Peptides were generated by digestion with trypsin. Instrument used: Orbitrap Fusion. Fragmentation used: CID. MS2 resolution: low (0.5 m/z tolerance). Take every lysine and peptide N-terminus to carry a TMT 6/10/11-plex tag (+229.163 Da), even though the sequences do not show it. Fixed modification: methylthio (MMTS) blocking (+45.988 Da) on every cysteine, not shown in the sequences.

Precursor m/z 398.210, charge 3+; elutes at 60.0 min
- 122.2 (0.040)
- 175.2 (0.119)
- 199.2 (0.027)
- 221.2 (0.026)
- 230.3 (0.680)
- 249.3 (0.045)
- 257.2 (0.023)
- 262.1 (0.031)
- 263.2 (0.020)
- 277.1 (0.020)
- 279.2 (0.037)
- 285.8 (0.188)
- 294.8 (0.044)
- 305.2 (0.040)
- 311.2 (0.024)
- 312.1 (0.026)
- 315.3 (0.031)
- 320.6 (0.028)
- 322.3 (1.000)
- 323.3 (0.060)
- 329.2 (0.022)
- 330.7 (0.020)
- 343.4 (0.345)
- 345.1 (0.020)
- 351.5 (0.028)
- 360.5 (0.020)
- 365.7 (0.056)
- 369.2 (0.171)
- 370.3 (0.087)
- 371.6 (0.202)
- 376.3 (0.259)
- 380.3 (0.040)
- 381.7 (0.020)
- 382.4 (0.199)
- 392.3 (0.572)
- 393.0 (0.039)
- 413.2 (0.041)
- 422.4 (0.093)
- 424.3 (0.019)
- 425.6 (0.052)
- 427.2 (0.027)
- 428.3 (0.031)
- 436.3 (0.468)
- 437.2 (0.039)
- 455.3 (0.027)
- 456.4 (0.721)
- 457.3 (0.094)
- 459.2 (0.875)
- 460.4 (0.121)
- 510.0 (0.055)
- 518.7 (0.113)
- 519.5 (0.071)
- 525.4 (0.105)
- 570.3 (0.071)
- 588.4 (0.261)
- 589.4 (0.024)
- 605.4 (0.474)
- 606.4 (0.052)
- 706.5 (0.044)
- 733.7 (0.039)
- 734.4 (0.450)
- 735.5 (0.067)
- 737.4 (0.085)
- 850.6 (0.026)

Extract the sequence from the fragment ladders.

For the precursor at m/z 398.210 in charge state 3+, the neutral mass is 1191.608 Da.

Stepping through the y ions from the C-terminus, beginning from water plus a proton (19.018):
y1 175.2: +156.2 = R
y2 322.3: +147.1 = F
y3 459.2: +136.9 = H
y4 588.4: +129.2 = E
y5 737.4: +149.0 = C(+45.99)
y6 850.6: +113.2 = L/I
Delta (MH+ - last y): 342.0 = L/I with the terminal +229.16

b series, N-terminal residue first, counted from a proton (1.007):
b1 343.4: +342.4 = L/I with the terminal +229.16
b2 456.4: +113.0 = L/I
b3 605.4: +149.0 = C(+45.99)
b4 734.4: +129.0 = E
Step from the last b ion to MH+ less water: 440.2 = an open gap

Peptide matched to the spectrum: LLCEHFR, computed mass 1191.610 Da. The ladders do not distinguish L from I.

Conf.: confident, 99%
What each peak is: {"y1": 175.2, "y2": 322.3, "y3": 459.2, "y3^2+": 230.3, "y4": 588.4, "y4^2+": 294.8, "y5": 737.4, "y5^2+": 369.2, "y6": 850.6, "b1": 343.4, "b2": 456.4, "b3": 605.4, "b4": 734.4, "b5^2+": 436.3, "y2-NH3": 305.2, "y4-H2O": 570.3, "y4-H2O^2+": 285.8, "a1": 315.3, "precursor-H2O^3+": 392.3, "b2 iso1": 457.3, "y3 iso1": 460.4, "y4 iso1": 589.4, "b3 iso1": 606.4, "b4 iso1": 735.5}